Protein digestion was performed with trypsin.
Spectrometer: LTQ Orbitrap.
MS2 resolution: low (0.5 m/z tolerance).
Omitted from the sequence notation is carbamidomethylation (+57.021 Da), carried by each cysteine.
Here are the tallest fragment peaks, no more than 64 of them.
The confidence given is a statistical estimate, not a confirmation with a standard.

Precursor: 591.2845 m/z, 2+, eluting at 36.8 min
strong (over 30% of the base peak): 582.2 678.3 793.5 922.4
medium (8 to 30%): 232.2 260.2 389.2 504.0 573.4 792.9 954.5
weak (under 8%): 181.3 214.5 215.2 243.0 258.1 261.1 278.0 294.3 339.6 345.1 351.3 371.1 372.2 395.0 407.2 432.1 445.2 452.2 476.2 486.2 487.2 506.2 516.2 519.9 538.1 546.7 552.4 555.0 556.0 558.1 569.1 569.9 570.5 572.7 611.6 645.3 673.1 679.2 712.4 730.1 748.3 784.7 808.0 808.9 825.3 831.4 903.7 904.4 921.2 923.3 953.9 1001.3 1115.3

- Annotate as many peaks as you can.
  y1 = 181.3, a2 = 232.2, b2-NH3 = 243.0, b2 = 260.2, y6++ = 339.6, y3 = 351.3, b3 = 389.2, y4 = 452.2, b4-H2O = 486.2, b4 = 504.0, p-H2O++ = 582.2, y6 = 678.3, y6 isotope = 679.2, b6 = 730.1, y7 = 793.5, b7 = 831.4, y8-H2O = 904.4, y8 = 922.4, y8 isotope = 923.3, b9 = 1001.3

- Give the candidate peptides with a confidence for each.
  CVEDPETGLR[+6.0201]
Match confidence: 99%